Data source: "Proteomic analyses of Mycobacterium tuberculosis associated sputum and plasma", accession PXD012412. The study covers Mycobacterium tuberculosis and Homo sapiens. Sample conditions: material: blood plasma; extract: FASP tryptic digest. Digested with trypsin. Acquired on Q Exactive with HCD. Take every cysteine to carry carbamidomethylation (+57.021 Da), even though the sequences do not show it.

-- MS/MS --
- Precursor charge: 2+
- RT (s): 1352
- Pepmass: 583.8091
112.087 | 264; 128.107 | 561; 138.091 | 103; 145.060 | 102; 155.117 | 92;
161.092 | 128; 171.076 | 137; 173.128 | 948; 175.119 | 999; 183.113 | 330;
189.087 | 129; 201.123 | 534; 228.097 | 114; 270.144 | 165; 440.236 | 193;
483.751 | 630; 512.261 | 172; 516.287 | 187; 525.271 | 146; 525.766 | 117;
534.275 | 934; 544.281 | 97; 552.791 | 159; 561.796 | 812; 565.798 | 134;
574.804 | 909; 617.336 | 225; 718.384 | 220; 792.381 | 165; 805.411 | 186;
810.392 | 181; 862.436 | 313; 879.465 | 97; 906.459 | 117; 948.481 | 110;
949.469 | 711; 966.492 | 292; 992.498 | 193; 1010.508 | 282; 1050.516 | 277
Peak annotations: 175.119: y1 | 173.128: a2 | 534.275: y10^2 | 574.804: precursor-H2O^2 | 949.469: y9-NH3 | 483.751: y9^2 | 201.123: b2 | 183.113: b2-H2O | 862.436: y8-NH3 | 966.492: y9 | 1050.516: y10-NH3 | 112.087: immonium R-NH3 | 617.336: y5-NH3 | 718.384: y6-NH3 | 440.236: y8^2 | 992.498: b10 | 516.287: y4-NH3 | 805.411: y7-NH3 | 270.144: b3-H2O | 525.271: y10-H2O^2 | 171.076: int(TS-H2O) | 189.087: int(TS) | 161.092: int(TS-CO) | 525.766: y10-NH3^2 | 948.481: y9-H2O | 145.060: int(SG) | 879.465: y8
Top candidate: VTSGSTTTTRR [0.90]
Mods: none
Molecular formula: C45H83N17O19
Theoretical neutral mass: 1165.6051 Da
Intensity explained: 76%
Bonds covered: 4 of 10
Stretches of unproven order: G4-R10